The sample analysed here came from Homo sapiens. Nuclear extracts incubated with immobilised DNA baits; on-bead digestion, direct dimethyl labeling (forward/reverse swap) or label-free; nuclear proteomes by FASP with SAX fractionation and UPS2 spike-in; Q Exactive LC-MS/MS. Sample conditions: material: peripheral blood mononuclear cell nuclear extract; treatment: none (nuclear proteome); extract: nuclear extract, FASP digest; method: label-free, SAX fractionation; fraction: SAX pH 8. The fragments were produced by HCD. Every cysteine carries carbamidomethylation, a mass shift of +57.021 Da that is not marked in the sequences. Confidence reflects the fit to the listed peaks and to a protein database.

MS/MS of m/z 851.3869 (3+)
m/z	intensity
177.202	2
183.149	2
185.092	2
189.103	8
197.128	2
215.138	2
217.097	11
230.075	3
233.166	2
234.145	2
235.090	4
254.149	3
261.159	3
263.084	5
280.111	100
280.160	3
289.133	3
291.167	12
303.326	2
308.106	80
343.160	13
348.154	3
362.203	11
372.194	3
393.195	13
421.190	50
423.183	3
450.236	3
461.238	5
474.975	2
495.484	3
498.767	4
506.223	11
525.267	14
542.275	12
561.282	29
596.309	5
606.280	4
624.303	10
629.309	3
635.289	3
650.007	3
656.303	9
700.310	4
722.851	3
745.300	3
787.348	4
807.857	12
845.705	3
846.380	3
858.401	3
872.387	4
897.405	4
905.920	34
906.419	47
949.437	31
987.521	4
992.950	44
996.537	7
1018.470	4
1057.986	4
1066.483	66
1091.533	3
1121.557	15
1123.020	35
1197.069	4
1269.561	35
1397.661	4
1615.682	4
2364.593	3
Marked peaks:
mz,ion
234.145,y(2) +SK
291.167,y(3) +G
362.203,y(4) +A
525.267,y(5) +Y
656.303,y(6) +M
787.348,y(7) +M
1269.561,y(11)
635.289,y(11)++
1397.661,y(12) +K
807.857,y(14)++ +GC
905.920,y(16)++ +PV
949.437,y(17)++ +S
992.950,y(18)++ +S
1066.483,y(19)++ +F
1123.020,y(20)++ +I
308.106,b(2) +CF
421.190,b(3) +I
897.405,y(8)-H2O
280.111,a(2)
393.195,a(3)
845.705,precursor-NH3+++
185.092,SP internal
197.128,PV internal
233.166,FI-CO internal
254.149,PVG internal
261.159,FI internal
289.133,CK internal
542.275,PVGCK internal
745.300,PEQQMM internal
906.419,y(16)++ 13C
Best hit: CFIFSSPVGCKPEQQMMYAGSK
P(correct): 99%
Modifications: only the fixed ones | Elemental formula: C111H170N28O33S4 | Monoisotopic mass: 2551.1368 Da | Mass error: +0.8 ppm | Cleavages seen: 14 of 21 | Measured neutral mass: 2551.139 Da | Residues whose order the peaks leave open: C1-F2, P7-V8, G9-C10, P12-Q15, S21-K22